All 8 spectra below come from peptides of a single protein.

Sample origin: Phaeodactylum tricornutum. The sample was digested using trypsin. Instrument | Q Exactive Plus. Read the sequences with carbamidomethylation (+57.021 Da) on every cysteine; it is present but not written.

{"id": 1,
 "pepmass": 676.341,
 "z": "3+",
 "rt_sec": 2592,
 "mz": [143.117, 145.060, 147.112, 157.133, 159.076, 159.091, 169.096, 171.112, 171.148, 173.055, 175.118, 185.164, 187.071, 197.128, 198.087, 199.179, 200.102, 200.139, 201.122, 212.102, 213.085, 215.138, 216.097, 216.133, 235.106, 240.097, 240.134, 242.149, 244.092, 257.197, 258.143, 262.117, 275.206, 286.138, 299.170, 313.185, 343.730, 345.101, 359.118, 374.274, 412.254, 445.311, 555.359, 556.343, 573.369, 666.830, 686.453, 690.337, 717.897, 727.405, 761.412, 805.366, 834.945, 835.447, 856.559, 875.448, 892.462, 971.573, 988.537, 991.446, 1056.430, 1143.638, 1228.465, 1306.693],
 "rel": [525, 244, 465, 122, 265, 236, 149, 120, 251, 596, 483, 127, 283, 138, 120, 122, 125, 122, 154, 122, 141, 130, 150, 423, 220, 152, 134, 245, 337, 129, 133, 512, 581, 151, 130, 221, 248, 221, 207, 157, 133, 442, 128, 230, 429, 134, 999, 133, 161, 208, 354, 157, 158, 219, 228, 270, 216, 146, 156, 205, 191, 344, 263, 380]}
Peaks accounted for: {"y1 +K": 147.112, "y2 +K": 275.206, "y3 +V": 374.274, "y4 +A": 445.311, "y5 +Q": 573.369, "y6 +L": 686.453, "y6 2+": 343.730, "y8 +GI": 856.559, "y11 +GDD": 1143.638, "y12 +Y": 1306.693, "y13 2+ +K": 717.897, "y14 2+ +S": 761.412, "y15 2+ +F": 834.945, "y16 2+ +D": 892.462, "b2 +GD": 173.055, "b3 +A": 244.092, "b4 +D": 359.118, "b10": 1056.430, "b12 +DG": 1228.465, "y2-H2O": 257.197, "y5-NH3": 556.343, "a2": 145.060, "a3": 216.097, "int. GI-CO": 143.117, "int. DA-CO": 159.076, "int. GI": 171.112, "int. DA": 187.071, "int. QA": 200.102, "int. SK": 216.133, "int. FS": 235.106, "int. LQ": 242.149, "int. DGI": 286.138, "int. QAV": 299.170, "int. LQA": 313.185, "int. GDDG": 345.101, "int. GILQ": 412.254, "y15 2+ isotope": 835.447}
Proposed sequence: GDADFSKYGDDGILQAVKK (99%)

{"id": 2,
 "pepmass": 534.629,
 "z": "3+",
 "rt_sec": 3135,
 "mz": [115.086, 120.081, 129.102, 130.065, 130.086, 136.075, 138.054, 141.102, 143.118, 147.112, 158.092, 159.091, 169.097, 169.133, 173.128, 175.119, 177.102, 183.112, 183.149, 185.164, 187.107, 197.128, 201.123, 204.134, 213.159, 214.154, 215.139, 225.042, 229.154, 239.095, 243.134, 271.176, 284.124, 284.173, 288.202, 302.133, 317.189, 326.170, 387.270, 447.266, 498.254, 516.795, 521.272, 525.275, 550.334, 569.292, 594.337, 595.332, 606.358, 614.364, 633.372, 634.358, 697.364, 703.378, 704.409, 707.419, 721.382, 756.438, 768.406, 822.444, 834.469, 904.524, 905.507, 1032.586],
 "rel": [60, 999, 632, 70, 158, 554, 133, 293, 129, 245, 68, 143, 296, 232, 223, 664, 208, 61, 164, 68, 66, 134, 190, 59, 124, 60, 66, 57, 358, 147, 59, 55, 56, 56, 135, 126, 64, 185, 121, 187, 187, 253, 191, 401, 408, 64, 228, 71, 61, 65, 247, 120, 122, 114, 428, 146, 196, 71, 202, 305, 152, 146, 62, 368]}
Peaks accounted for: {"y1 +R": 175.119, "y2 +I": 288.202, "y3 +V": 387.270, "y4 +Y": 550.334, "y5 +M[Oxidation]": 697.364, "y6 +A": 768.406, "b5": 521.272, "b6 +I": 634.358, "b7 +S": 721.382, "b8 +I": 834.469, "b9 +A": 905.507, "y1-NH3": 158.092, "y2-NH3": 271.176, "y5-CH4SO": 633.372, "y6-CH4SO": 704.409, "y8-CH4SO": 904.524, "b2-NH3": 169.097, "b7-H2O": 703.378, "a6": 606.358, "imm Y": 136.075}
Proposed sequence: KGTAYISIAM[Oxidation]YVIR (99%)

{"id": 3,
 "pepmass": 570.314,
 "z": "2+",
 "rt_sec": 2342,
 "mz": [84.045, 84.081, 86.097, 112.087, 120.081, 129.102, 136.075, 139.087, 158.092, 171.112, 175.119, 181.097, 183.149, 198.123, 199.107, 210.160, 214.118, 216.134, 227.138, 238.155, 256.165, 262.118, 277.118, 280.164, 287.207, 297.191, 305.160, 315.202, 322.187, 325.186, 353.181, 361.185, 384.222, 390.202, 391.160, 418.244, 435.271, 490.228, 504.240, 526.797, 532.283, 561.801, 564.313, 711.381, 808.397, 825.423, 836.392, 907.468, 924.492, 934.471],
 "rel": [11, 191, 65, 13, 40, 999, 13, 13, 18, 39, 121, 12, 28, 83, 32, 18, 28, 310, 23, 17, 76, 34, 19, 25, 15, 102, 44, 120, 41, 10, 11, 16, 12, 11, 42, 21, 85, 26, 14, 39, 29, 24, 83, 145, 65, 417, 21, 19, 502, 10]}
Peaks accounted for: {"y1 +R": 175.119, "y2 +F": 322.187, "y3 +I": 435.271, "y4 +E": 564.313, "y5 +F": 711.381, "y6 +N": 825.423, "y7 +V": 924.492, "y8 2+ +K": 526.797, "b2 +SK": 216.134, "b3 +V": 315.202, "b6 2+ +NFE": 353.181, "y1-NH3": 158.092, "y2-NH3": 305.160, "y3-NH3": 418.244, "y6-NH3": 808.397, "y7-NH3": 907.468, "b2-H2O": 198.123, "b2-NH3": 199.107, "b3-H2O": 297.191, "a3": 287.207, "prec-NH3 2+": 561.801, "int. VN": 214.118, "int. NF": 262.118, "int. FE": 277.118, "int. VNF": 361.185, "int. FEI": 390.202, "int. NFE": 391.160, "int. VNFE": 490.228, "imm E-H2O": 84.045, "imm K-NH3": 84.081, "imm L/I": 86.097, "imm R-NH3": 112.087, "imm F": 120.081}
Proposed sequence: SKVNFEIFR (99%)

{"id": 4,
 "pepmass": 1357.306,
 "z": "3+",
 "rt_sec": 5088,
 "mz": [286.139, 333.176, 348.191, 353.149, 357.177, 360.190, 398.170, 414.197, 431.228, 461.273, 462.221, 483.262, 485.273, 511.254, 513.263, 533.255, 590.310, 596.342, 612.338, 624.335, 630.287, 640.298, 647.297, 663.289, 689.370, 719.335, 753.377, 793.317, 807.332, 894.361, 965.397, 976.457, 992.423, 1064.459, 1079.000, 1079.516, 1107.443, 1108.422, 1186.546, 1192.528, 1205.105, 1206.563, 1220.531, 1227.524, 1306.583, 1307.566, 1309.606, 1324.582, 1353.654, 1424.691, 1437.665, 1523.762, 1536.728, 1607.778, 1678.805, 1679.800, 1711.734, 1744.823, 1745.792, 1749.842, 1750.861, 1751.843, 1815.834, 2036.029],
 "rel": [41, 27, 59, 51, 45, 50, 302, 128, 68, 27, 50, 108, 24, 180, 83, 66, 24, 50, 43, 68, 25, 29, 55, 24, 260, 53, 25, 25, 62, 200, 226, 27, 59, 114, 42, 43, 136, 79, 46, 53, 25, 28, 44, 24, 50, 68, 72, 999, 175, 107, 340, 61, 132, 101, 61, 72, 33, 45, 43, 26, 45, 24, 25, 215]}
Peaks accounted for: {"y3 +DAK": 333.176, "y4 +E": 462.221, "y5 +A": 533.255, "y6 +N": 647.297, "y7 +C": 807.332, "y8 +S": 894.361, "y9 +A": 965.397, "y10 +V": 1064.459, "y11 +Y": 1227.524, "y12 +P": 1324.582, "y13 +L": 1437.665, "y13 2+": 719.335, "y14 +V": 1536.728, "y15 +A": 1607.778, "y16 +A": 1678.805, "y17 +A": 1749.842, "b3 +YAY": 398.170, "b4 +I": 511.254, "b5 +I": 624.335, "b6 +E": 753.377, "b10": 1186.546, "b15": 1744.823, "b16 +A": 1815.834, "y12-H2O": 1306.583, "y12-NH3": 1307.566, "a4": 483.262, "a5": 596.342, "int. AYI": 348.191, "int. IEN": 357.177, "int. PYV": 360.190, "int. PYVA": 431.228, "int. AYII": 461.273, "y16 isotope": 1679.800}
Proposed sequence: YAYIIENDGFTEKAEAEGATFAAAVLPYVASCNAEDAK (99%)

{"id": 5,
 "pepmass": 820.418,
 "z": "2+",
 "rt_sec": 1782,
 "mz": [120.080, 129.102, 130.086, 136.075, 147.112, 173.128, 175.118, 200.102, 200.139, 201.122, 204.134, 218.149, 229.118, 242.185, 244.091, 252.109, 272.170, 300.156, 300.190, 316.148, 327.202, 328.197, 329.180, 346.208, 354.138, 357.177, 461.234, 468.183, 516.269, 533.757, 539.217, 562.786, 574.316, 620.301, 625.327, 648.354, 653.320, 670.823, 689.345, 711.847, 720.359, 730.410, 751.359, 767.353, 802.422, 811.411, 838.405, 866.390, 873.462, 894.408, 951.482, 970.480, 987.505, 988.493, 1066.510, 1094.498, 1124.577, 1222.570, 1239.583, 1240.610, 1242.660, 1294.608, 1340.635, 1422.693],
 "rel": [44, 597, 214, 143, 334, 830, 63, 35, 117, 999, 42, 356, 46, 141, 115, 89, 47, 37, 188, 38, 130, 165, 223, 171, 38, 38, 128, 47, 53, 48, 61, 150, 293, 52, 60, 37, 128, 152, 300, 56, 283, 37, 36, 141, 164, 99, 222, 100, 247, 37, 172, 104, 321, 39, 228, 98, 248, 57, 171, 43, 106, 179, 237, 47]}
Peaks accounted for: {"y1 +K": 147.112, "y2 +A": 218.149, "y3 +Q": 346.208, "y4 +D": 461.234, "y5 +L": 574.316, "y6 +D": 689.345, "y7 +I": 802.422, "y8 +A": 873.462, "y9 +N": 987.505, "y10 +H": 1124.577, "y10 2+": 562.786, "y11 +D": 1239.583, "y11 2+": 620.301, "y12 +T": 1340.635, "y12 2+": 670.823, "y13 2+ +V": 720.359, "b2 +TV": 201.122, "b3 +V": 300.190, "b5 +TD": 516.269, "b6 +H": 653.320, "b7 +N": 767.353, "b8 +A": 838.405, "b9 +I": 951.482, "b10 +D": 1066.510, "b10 2+": 533.757, "b12 +LD": 1294.608, "b13 +Q": 1422.693, "b13 2+": 711.847, "y1-H2O": 129.102, "y1-NH3": 130.086, "y2-H2O": 200.139, "y3-H2O": 328.197, "y3-NH3": 329.180, "y9-NH3": 970.480, "y11-NH3": 1222.570, "a2": 173.128, "a6": 625.327, "prec-H2O 2+": 811.411, "int. QA": 200.102, "int. ID": 229.118, "int. DQ": 244.091, "int. HN": 252.109, "int. AID": 300.156, "int. VTD": 316.148, "int. TDH": 354.138, "int. LDQ": 357.177, "int. TDHN": 468.183}
Proposed sequence: TVVTDHNAIDLDQAK (99%)

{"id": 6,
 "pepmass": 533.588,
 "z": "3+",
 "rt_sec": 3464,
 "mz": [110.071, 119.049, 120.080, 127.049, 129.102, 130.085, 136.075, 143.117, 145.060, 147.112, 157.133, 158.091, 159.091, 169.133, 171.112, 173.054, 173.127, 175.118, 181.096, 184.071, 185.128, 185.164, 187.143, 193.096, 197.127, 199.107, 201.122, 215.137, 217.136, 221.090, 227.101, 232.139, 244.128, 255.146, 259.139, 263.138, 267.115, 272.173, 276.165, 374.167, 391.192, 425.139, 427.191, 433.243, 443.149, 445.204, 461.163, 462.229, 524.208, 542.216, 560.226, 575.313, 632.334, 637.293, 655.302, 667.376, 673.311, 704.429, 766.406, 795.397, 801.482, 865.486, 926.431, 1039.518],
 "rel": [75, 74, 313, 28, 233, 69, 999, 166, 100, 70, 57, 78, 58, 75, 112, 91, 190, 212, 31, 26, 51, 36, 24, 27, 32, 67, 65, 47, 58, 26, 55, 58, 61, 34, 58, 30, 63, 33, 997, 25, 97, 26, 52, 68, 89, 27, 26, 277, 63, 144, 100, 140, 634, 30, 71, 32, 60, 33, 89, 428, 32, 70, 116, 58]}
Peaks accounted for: {"y1 +R": 175.118, "y2 +T": 276.165, "y3 +D": 391.192, "y4 +A": 462.229, "y5 +L": 575.313, "y6 +G": 632.334, "y7 +Y": 795.397, "y8 +M": 926.431, "y9 +L": 1039.518, "b2 +DG": 173.054, "b6": 461.163, "b7 +V": 560.226, "b8 +L": 673.311, "y1-NH3": 158.091, "y2-NH3": 259.139, "y3-NH3": 374.167, "y4-NH3": 445.204, "b6-H2O": 443.149, "b7-H2O": 542.216, "b8-H2O": 655.302, "a2": 145.060, "int. GL-CO": 143.117, "int. LA-CO": 157.133, "int. GL": 171.112, "int. LA": 185.128, "int. YG-CO": 193.096, "int. YG": 221.090, "int. SGV": 244.128, "imm Y": 136.075}
Proposed sequence: DGSGSGVLMYGLADTR (99%)

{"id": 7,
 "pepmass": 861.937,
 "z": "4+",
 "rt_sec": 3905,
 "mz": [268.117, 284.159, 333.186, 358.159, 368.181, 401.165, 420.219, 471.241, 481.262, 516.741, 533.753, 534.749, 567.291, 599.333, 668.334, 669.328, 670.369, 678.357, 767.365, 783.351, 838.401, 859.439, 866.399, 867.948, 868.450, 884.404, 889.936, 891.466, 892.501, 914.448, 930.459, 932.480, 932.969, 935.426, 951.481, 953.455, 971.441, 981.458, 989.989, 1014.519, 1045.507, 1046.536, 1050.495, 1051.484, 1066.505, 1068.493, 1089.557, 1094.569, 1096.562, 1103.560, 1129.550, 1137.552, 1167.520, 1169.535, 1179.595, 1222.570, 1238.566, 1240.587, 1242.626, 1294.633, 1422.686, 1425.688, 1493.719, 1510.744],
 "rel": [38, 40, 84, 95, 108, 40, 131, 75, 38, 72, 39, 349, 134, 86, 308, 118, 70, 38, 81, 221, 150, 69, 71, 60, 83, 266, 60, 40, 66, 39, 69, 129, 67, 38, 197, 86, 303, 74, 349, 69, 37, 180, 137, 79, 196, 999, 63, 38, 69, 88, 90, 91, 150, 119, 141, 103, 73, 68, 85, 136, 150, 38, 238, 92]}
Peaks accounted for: {"y3 +SAR": 333.186, "y4 +S": 420.219, "y5 +F": 567.291, "y6 +T": 668.334, "y7 +D": 783.351, "y8 +T": 884.404, "y9 +S": 971.441, "y10 +P": 1068.493, "y10 2+": 534.749, "y11 +T": 1169.535, "y12 +A": 1240.587, "b7": 767.365, "b8 +A": 838.401, "b9 +I": 951.481, "b10 +D": 1066.505, "b10 2+": 533.753, "b11 +L": 1179.595, "b12 +D": 1294.633, "b13 +Q": 1422.686, "b14 +A": 1493.719, "b16 2+ +KI": 867.948, "b17 2+ +E": 932.480, "b18 2+ +D": 989.989, "b19 2+ +L": 1046.536, "y8-H2O": 866.399, "y10-H2O": 1050.495, "y10-NH3": 1051.484, "y12-H2O": 1222.570, "b16-NH3 2+": 859.439, "b18-NH3 2+": 981.458, "b20-NH3 2+": 1094.569, "int. IED": 358.159, "int. PSTD": 401.165, "int. IEDL": 471.241, "b16 2+ isotope": 868.450}
Proposed sequence: TVVTDHNAIDLDQAKIEDLLATPSTDTFSSAR (99%)

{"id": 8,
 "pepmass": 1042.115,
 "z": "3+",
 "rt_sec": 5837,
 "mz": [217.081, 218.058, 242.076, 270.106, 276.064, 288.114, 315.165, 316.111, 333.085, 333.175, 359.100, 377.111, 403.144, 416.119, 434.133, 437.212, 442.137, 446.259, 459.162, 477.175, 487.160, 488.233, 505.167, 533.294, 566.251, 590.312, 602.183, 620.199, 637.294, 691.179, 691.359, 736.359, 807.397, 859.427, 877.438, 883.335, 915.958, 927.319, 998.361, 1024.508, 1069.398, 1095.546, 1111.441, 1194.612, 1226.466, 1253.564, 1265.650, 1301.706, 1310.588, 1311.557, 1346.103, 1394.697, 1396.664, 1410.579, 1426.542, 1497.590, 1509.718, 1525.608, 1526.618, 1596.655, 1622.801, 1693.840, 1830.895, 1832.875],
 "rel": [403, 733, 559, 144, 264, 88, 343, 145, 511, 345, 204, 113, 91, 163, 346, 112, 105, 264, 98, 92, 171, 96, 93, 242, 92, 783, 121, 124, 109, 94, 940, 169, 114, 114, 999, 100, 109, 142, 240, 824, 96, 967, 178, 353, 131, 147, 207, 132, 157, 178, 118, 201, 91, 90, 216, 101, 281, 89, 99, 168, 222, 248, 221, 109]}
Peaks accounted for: {"y3 +EGK": 333.175, "y4 +L": 446.259, "y5 +S": 533.294, "y6 +G": 590.312, "y7 +T": 691.359, "y8 +W": 877.438, "y9 +F": 1024.508, "y10 +A": 1095.546, "y11 +V": 1194.612, "y12 +A": 1265.650, "y13 +E": 1394.697, "y14 +D": 1509.718, "y15 +L": 1622.801, "y16 +A": 1693.840, "y17 +H": 1830.895, "y17 2+": 915.958, "y24 2+": 1310.588, "y25 2+ +A": 1346.103, "b2 +GC": 218.058, "b3 +D": 333.085, "b4 +T": 434.133, "b5 +A": 505.167, "b6 +D": 620.199, "y3-H2O": 315.165, "y8-H2O": 859.427, "b4-H2O": 416.119, "b5-H2O": 487.160, "b6-H2O": 602.183, "a5": 477.175, "int. DT": 217.081, "int. CD": 276.064, "int. DEA": 316.111, "int. CDT-H2O": 359.100, "int. CDT": 377.111, "int. DTAD": 403.144, "int. HALD": 437.212}
Proposed sequence: GCDTADCNDDAVHALDEAVAFWTGSLEGK (99%)

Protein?
Iron starvation induced protein (ISIP2A, B7FYL2).

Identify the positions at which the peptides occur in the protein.
TVVTDHNAIDLDQAK (37-51), TVVTDHNAIDLDQAKIEDLLATPSTDTFSSAR (37-68), GDADFSKYGDDGILQAVKK (239-257), KGTAYISIAMYVIR (257-270), GCDTADCNDDAVHALDEAVAFWTGSLEGK (282-310), DGSGSGVLMYGLADTR (311-326), SKVNFEIFR (344-352), YAYIIENDGFTEKAEAEGATFAAAVLPYVASCNAEDAK (391-428).

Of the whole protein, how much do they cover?
156 of 537 amino acid residues (29%).